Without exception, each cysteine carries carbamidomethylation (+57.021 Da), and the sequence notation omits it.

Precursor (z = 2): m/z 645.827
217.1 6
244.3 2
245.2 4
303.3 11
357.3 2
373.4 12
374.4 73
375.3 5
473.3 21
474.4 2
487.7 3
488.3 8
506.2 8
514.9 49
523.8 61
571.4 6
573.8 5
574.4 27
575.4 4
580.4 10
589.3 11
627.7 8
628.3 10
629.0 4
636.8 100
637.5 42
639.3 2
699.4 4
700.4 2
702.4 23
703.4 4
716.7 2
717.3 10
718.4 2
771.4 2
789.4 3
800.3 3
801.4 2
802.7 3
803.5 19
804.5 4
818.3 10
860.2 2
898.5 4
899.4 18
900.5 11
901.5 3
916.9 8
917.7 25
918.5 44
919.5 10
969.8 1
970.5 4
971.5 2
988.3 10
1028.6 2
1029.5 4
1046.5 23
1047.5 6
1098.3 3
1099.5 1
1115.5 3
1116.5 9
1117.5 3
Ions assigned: 303.3 [y_2 +QR]; 374.4 [y_3 +A]; 473.3 [y_4 +V]; 574.4 [y_5 +T]; 702.4 [y_6 +Q]; 803.5 [y_7 +T]; 918.5 [y_8 +D]; 1046.5 [y_9 +Q]; 523.8 [y_9 2+]; 580.4 [y_10 2+ +L]; 245.2 [b_2 +ML]; 373.4 [b_3 +Q]; 488.3 [b_4 +D]; 589.3 [b_5 +T]; 717.3 [b_6 +Q]; 818.3 [b_7 +T]; 917.7 [b_8 +V]; 988.3 [b_9 +A]; 1116.5 [b_10 +Q]; 1028.6 [y_9-H2O]; 1029.5 [y_9-NH3]; 514.9 [y_9-H2O 2+]; 699.4 [b_6-H2O]; 800.3 [b_7-H2O]; 899.4 [b_8-H2O]; 970.5 [b_9-H2O]; 217.1 [a_2]; 636.8 [prec-H2O 2+]; 375.3 [y_3 13C]; 474.4 [y_4 13C]; 575.4 [y_5 13C]; 703.4 [y_6 13C]; 718.4 [b_6 13C]; 804.5 [y_7 13C]; 919.5 [y_8 13C]; 1047.5 [y_9 13C]; 1117.5 [b_10 13C]
Proposed peptide: MLQDTQTVAQR, probability 99%
Calculated mass: 1289.6398 Da | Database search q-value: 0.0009 | Precursor neutral mass: 1289.639 Da

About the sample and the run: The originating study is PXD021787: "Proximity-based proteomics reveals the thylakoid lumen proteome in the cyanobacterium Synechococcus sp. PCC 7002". Species listed for the study: Synechococcus sp. and Picosynechococcus sp. PCC 7002. APEX2 proximity labelling was used to map the thylakoid lumen proteome of the cyanobacterium Synechococcus sp. PCC 7002. Biotinylated proteins from cells expressing lumen-targeted PsbU-APEX2 were compared with those from cells expressing cytoplasmic GFP-APEX2 (two independent samples each) by label-free proteomics. Sample conditions: strain: PCC 7002; material: cells; medium: A+ medium, 37 °C, continuous light; treatment: biotin-phenol 2.5 mM 30 min then H2O2 10 mM 1 min (APEX2 labelling); extract: streptavidin enrichment of biotinylated proteins, on-bead trypsin digest. The peptides come from proteins digested with trypsin. Instrument = Q Exactive HF-X. Fragment tolerance: 0.5 m/z.